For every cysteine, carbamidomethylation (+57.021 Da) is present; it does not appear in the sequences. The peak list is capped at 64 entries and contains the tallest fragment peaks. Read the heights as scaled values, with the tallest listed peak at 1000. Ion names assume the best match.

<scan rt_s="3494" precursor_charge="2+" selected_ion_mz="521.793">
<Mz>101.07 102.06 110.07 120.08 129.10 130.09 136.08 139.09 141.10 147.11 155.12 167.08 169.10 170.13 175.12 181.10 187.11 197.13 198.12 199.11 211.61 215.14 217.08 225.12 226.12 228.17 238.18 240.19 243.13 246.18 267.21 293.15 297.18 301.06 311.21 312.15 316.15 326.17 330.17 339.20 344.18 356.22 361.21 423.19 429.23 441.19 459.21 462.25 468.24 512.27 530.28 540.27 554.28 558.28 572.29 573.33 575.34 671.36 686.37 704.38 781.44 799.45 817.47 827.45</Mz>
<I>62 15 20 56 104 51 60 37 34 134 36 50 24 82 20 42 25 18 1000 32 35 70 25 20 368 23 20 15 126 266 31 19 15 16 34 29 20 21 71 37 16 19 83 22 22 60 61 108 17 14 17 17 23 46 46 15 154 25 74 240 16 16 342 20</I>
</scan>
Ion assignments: 147.11 (y1), 246.18 (y2), 462.25 (y4), 575.34 (y5), 704.38 (y6), 817.47 (y7), 226.12 (b3), 339.20 (b4), 468.24 (b5), 129.10 (y1-H2O), 130.09 (y1-NH3), 228.17 (y2-H2O), 686.37 (y6-H2O), 344.18 (y6-NH3 2+), 799.45 (y7-H2O), 198.12 (a3), 311.21 (a4), 197.13 (internal T(-18.01)L), 215.14 (internal LE-CO), 217.08 (internal SE), 225.12 (internal LE-H2O), 243.13 (internal LE), 312.15 (internal ELS-H2O), 326.17 (internal T(-18.01)LE), 330.17 (internal ELS), 356.22 (internal LEL), 429.23 (internal LSEV), 459.21 (internal ELSE), 102.06 (Imm-E)
Suggested sequence: AAT(-18.01)LELSEVK (very likely)
Elemental formula: C46H79N11O16
Cleavages seen: 6 of 9
Precursor neutral mass: 1041.571 Da

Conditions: Organisms in this study: Mus musculus and Rattus norvegicus. Protein cleavage by trypsin.